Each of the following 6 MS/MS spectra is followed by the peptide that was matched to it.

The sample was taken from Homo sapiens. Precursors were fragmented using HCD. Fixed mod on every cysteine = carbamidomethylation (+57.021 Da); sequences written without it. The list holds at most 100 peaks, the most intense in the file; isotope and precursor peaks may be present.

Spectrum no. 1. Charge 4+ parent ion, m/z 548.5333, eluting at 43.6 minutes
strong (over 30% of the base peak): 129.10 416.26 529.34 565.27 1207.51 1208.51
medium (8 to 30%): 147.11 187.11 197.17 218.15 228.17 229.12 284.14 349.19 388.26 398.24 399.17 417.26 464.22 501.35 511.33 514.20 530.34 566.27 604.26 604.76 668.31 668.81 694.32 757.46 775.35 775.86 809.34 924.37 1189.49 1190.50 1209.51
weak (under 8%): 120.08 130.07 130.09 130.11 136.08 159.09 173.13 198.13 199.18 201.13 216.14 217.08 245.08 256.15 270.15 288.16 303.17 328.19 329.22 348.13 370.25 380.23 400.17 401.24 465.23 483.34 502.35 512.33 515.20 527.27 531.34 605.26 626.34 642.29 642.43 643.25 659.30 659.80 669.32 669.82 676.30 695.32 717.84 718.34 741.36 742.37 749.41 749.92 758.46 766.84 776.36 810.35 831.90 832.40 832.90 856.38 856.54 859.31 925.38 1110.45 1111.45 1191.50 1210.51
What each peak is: y1 +K (147.11), y2 +A (218.15), y3 +M (349.19), y4 +D (464.22), y5 +T (565.27), y6 +E (694.32), y7 +D (809.34), y8 +D (924.37), y9 +W (1110.45), y10 +P (1207.51), y10 2+ (604.26), y11 2+ +K (668.31), y12 2+ +V (717.84), y13 2+ +D (775.35), y14 2+ +L (831.90), b2 +KS (216.14), b3 +S (303.17), b4 +I (416.26), b5 +L (529.34), b7 +LD (757.46), b13 2+ (749.41), y1-H2O (129.10), y1-NH3 (130.09), y2-NH3 (201.13), y6-H2O (676.30), y10-H2O (1189.49), y11-H2O 2+ (659.30), y13-NH3 2+ (766.84), b2-H2O (198.13), b4-H2O (398.24), b5-H2O (511.33), a4 (388.26), a5 (501.35), int(TD) (217.08), int(VK) (228.17), int(LD) (229.12), int(DE) (245.08), int(PW-CO) (256.15), int(SSI-H2O) (270.15), int(PW) (284.14), int(SSI) (288.16), int(LDV) (328.19), int(TDM) (348.13), int(PWD) (399.17), int(SSIL) (401.24), int(PWDD) (514.20), int(KPWD) (527.27), int(PWDDE) (643.25), immonium W (159.09), y1-H2O isotope (130.11), int(PWD) isotope (400.17), b4 isotope (417.26), y4 isotope (465.23), a5 isotope (502.35), b5-H2O isotope (512.33), int(PWDD) isotope (515.20), b5 isotope (530.34), b5 2nd isotope (531.34), y5 isotope (566.27), y10 2+ isotope (604.76), y10 2+ 2nd isotope (605.26), y11-H2O 2+ isotope (659.80), y11 2+ isotope (668.81), y6 isotope (695.32), y12 2+ isotope (718.34), b13 2+ isotope (749.92), b7 isotope (758.46), y13 2+ isotope (775.86), y13 2+ 2nd isotope (776.36), y7 isotope (810.35), y14 2+ isotope (832.40), y14 2+ 2nd isotope (832.90), y8 isotope (925.38), y9 isotope (1111.45), y10-H2O isotope (1190.50), y10-H2O 2nd isotope (1191.50), y10 isotope (1208.51), y10 2nd isotope (1209.51), y10 3rd isotope (1210.51)
Proposed peptides: {"KSSILLDVKPWDDETDMAK": "high, 99%"}
Mods: none | Calculated monoisotopic mass: 2190.0878 Da | Share of listed intensity explained: 90% | Bond coverage: 17 of 18 | Measured neutral mass: 2190.104 Da | Residues the ladder does not order: K1-S2

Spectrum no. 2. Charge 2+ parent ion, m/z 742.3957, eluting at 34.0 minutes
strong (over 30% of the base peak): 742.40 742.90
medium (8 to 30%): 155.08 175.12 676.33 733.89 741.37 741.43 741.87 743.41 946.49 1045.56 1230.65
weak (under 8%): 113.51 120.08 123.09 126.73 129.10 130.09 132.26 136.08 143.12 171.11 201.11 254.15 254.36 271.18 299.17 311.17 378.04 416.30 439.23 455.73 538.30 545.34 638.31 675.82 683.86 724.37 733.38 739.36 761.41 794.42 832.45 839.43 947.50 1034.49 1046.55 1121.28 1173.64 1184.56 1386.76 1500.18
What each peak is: y1 +R (175.12), y3 +IK (416.30), y4 +E (545.34), y6 +TD (761.41), y7 +A (832.45), y8 +N (946.49), y9 +V (1045.56), y10 +Q (1173.64), y11 +G (1230.65), b2 +PG (155.08), b3 +V (254.15), b4 +G (311.17), b5 +Q (439.23), b6 +V (538.30), p-H2O 2+ (733.38), p-NH3 2+ (733.89), p 2+ (742.40), p 2+ isotope (742.90), y8 isotope (947.50)
Proposed peptides: {"PGVGQVNATDEIKR": "high, 99%"}
Mods: none | Calculated monoisotopic mass: 1482.7791 Da | Share of listed intensity explained: 69% | Bond coverage: 10 of 13 | Measured neutral mass: 1482.777 Da | Residues the ladder does not order: P1-G2, T9-D10, I12-K13

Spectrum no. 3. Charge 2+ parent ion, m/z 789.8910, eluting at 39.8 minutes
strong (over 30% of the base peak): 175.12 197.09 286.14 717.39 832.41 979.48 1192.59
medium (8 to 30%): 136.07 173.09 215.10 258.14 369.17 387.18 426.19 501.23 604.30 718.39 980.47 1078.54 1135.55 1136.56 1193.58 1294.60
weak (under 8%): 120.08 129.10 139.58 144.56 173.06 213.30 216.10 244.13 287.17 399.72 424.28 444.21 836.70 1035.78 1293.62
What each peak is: y1 +R (175.12), y5 (604.30), y6 +I (717.39), y7 +D (832.41), y8 +F (979.48), y9 +V (1078.54), y11 +GG (1192.59), y12 +T (1293.62), b2 +[+42.0106]-TA (215.10), b3 +A (286.14), b4 +T (387.18), b5 +G (444.21), b6 +G (501.23), b2-H2O (197.09), b4-H2O (369.17), b5-H2O (426.19), a3 (258.14), int(AT) (173.09), int(TGG) (216.10), int(AAT) (244.13), immonium F (120.08), y6 isotope (718.39), y8 isotope (980.47)
Proposed peptides: {"[+42.0106]-TAATGGVFDISNLDR": "high, 99%"}
Mods: acetylation on the N-terminus | Calculated monoisotopic mass: 1577.7686 Da | Share of listed intensity explained: 80% | Bond coverage: 10 of 14 | Measured neutral mass: 1577.767 Da | Residues the ladder does not order: T1-A2, S11-D14

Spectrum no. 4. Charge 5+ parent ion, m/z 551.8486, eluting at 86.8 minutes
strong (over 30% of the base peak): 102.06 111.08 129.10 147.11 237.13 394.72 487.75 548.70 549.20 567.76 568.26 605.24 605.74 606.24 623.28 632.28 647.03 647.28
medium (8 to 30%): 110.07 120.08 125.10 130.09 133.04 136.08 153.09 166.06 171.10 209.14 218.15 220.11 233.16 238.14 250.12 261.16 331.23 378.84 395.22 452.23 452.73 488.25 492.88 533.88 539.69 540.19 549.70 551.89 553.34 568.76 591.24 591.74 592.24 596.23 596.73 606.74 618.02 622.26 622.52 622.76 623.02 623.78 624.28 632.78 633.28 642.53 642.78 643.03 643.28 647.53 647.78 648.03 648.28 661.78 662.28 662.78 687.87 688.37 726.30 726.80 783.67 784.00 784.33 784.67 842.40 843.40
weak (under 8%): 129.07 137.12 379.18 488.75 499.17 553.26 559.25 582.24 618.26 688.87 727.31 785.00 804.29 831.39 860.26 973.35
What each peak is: y1 +K (147.11), y2 +A (218.15), y3 +L (331.23), y7 2+ (394.72), y8 2+ +D (452.23), y9 2+ +A (487.75), y10 2+ +C (567.76), y10 3+ (378.84), y11 2+ +E (632.28), y15 2+ (831.39), y20 3+ (783.67), b15 3+ (618.26), y1-H2O (129.10), y1-NH3 (130.09), y10-NH3 2+ (559.25), y11-H2O 2+ (623.28), immonium E (102.06), immonium H (110.07), immonium C(cam) (133.04), y10 3+ isotope (379.18), y7 2+ isotope (395.22), y8 2+ isotope (452.73), y9 2+ isotope (488.25), y9 2+ 2nd isotope (488.75), y10 2+ isotope (568.26), y10 2+ 2nd isotope (568.76), y11-H2O 2+ isotope (623.78), y11-H2O 2+ 2nd isotope (624.28), y11 2+ isotope (632.78), y11 2+ 2nd isotope (633.28), y20 3+ isotope (784.00), y20 3+ 2nd isotope (784.33), y20 3+ 3rd isotope (784.67)
Proposed peptides: {"[+42.0106]-KVHTECCHGDLLECADDRADLAK": "high, 98%"}
Mods: acetylation on the N-terminus | Calculated monoisotopic mass: 2754.2160 Da | Share of listed intensity explained: 37% | Bond coverage: 10 of 22 | Measured neutral mass: 2754.207 Da | Residues the ladder does not order: K1-H3, T4-H8, G9-L12, D17-D20

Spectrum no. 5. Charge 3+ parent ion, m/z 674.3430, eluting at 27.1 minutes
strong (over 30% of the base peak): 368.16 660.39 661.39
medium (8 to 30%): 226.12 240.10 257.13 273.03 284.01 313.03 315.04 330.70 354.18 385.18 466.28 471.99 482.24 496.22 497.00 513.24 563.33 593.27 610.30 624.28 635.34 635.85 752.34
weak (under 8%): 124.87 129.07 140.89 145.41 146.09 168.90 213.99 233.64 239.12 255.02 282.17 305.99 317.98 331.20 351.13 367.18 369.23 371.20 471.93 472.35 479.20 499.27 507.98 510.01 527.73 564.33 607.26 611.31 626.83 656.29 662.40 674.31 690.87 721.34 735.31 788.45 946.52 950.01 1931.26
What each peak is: y3 +PPR (369.23), y4 +P (466.28), y4 2+ (233.64), y5 +P (563.33), y5 2+ (282.17), y6 +P (660.39), y6 2+ (330.70), y7 +Q (788.45), y11 2+ (635.34), b2 +[-17.0265]-QQ (240.10), b3 +Q (368.16), b4 +Q (496.22), b5 +Q (624.28), b6 +Q (752.34), y11-NH3 2+ (626.83), b3-NH3 (351.13), b4-NH3 (479.20), b6-NH3 (735.31), int(QP) (226.12), int(QQ) (257.13), int(QQP) (354.18), int(QQQ) (385.18), int(QQQP) (482.24), int(QQQQ) (513.24), int(PQQQQ) (610.30), y6 2+ isotope (331.20), int(PQQQQ) isotope (611.31), y11 2+ isotope (635.85), y6 isotope (661.39), y6 2nd isotope (662.40)
Proposed peptides: {"[-17.0265]-QQQQQQPQQQQPPPPPR": "high, 99%"}
Mods: cyclisation to pyroglutamate on the N-terminus | Calculated monoisotopic mass: 2019.9875 Da | Share of listed intensity explained: 70% | Bond coverage: 10 of 16 | Measured neutral mass: 2020.007 Da | Residues the ladder does not order: Q1-Q2, P7-Q10, P15-R17

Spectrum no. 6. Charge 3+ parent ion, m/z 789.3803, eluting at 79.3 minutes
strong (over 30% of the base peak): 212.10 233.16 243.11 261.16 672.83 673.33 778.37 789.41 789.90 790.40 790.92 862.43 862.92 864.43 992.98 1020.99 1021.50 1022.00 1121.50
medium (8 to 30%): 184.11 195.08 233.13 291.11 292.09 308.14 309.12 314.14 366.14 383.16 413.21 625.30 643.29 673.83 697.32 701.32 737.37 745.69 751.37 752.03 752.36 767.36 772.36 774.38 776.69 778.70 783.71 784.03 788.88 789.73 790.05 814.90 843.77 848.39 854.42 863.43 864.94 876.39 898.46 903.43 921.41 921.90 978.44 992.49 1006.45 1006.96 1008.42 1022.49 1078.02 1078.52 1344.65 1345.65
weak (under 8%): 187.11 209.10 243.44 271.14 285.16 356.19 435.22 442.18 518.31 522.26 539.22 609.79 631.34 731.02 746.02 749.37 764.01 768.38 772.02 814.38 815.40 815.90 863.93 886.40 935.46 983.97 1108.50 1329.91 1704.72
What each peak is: y3 +HAS (314.14), y7 (701.32), y8 +F (848.39), y9 +C (1008.42), y10 +L (1121.50), y11 2+ +K (625.30), y15 2+ (862.43), y17 2+ +PY (992.49), y18 2+ +G (1020.99), y19 2+ +N (1078.02), b2 +NP (212.10), b4 +NG (383.16), b6 +PY (643.29), y12-H2O (1344.65), y12-H2O 2+ (672.83), y16-NH3 2+ (935.46), y17-NH3 2+ (983.97), b2-NH3 (195.08), b3-H2O (308.14), b3-NH3 (309.12), b4-NH3 (366.14), b13-NH3 2+ (751.37), a2 (184.11), p-NH3 3+ (783.71), y12-H2O 2+ isotope (673.33), y12-H2O 2+ 2nd isotope (673.83), y15 2+ isotope (862.92), y15 2+ 2nd isotope (863.43), y15 2+ 3rd isotope (863.93), y18 2+ isotope (1021.50), y18 2+ 2nd isotope (1022.00), y12-H2O isotope (1345.65)
Proposed peptides: {"NPNGPYPYTLKLCFSTAQHAS": "high, 99%"}
Mods: only the fixed ones | Calculated monoisotopic mass: 2365.1161 Da | Share of listed intensity explained: 40% | Bond coverage: 10 of 20 | Measured neutral mass: 2365.119 Da | Residues the ladder does not order: N1-P2, P5-Y6, P7-L10, S15-Q18, H19-S21